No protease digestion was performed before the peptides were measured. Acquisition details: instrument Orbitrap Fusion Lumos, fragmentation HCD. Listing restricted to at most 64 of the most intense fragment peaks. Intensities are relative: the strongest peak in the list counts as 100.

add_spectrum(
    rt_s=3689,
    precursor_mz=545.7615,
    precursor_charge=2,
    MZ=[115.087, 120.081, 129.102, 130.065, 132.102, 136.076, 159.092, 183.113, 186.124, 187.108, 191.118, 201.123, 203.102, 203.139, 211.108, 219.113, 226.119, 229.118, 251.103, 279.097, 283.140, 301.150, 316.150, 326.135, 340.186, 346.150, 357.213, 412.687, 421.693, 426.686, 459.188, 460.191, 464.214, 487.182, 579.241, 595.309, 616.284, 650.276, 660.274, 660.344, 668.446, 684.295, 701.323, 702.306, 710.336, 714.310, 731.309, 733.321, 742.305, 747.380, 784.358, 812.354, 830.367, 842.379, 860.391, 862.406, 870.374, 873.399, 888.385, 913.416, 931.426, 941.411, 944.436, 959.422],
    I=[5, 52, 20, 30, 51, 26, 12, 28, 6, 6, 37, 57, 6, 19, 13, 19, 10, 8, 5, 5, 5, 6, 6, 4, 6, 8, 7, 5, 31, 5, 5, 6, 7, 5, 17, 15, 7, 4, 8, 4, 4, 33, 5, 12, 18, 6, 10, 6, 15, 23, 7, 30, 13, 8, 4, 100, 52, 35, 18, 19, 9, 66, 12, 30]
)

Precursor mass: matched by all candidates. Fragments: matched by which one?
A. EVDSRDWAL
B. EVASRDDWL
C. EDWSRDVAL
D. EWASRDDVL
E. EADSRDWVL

A: EVDSRDWAL. b and y ions matched in the spectrum: 9 for A, 4 for B, 4 for C, 2 for D and 2 for E.

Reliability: 99%
Fragment matches: 862.41 [y7+], 941.41 [b8-H2O+], 201.12 [a2+], 870.37 [b7-H2O+], 132.10 [y1+], 684.30 [b6-H2O+], 959.42 [b8+], 747.38 [y6+], 203.14 [y2+], 888.39 [b7+], 211.11 [b2-H2O+], 702.31 [b6+], 159.09 [immonium W], 931.43 [a8+], 229.12 [b2+], 316.15 [a3+], 660.34 [y5+], 860.39 [a7+], 326.14 [b3-H2O+]
Looks chimeric with: FAYDGKDYL/2 at m/z 546.26, with 219.11 [b2+], 595.31 [y5+], 710.34 [y6+], 873.40 [y7+], 944.44 [y8+]